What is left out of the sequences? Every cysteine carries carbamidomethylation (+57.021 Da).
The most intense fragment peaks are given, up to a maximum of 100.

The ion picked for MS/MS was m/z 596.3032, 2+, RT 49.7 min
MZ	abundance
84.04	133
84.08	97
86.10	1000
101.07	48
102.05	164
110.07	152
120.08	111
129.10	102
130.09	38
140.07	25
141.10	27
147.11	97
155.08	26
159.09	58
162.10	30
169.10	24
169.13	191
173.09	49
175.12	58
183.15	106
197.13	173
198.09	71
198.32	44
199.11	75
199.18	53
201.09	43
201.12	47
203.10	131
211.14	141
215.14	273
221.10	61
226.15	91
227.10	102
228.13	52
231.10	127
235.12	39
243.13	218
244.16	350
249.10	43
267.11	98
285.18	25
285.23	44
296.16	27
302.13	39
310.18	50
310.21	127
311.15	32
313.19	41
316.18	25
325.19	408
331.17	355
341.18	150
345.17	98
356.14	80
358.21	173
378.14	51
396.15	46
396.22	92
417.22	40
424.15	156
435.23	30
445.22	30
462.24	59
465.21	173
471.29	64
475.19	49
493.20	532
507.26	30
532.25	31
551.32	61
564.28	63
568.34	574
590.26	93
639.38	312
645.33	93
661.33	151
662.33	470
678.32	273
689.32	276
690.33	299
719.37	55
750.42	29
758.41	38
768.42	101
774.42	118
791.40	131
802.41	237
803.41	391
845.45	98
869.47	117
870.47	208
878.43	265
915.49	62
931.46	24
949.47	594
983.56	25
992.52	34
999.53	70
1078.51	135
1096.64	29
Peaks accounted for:
175.12,y1 +R
462.24,y3 +WT
678.32,y5 +SE
791.40,y6 +I
878.43,y7 +S
949.47,y8 +A
1078.51,y9 +E
243.13,b2 +LE
445.22,y3-NH3
931.46,y8-H2O
296.16,b3-H2O
215.14,a2
84.04,Imm-E-H2O
86.10,Imm-L/I
102.05,Imm-E
159.09,Imm-W
Proposed sequence: LEASISEWTR
Probability correct: 99%
Molecular formula: C52H82N14O18
Calculated monoisotopic mass: 1190.5932 Da
Precursor error: -1.1 ppm
Intensity explained: 26%
Bonds covered: 7 of 9
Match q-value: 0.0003
Precursor neutral mass: 1190.592 Da
Order not fixed by the main ion series: S6-E7, W8-T9
Looks chimeric with: EAFSLIDQNR, 2+, precursor 596.80. Ions: b2 201.09, y3 417.22, y4 532.25, y5 645.33, y6 758.41, y7 845.45, y8 992.52

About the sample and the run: In terms of species, the sample is from Schistosoma mansoni. Experimental condition: material: esophageal fragment of adult worm; time: adult, 45 days after mouse infection. Protease: trypsin. Run on Q Exactive HF.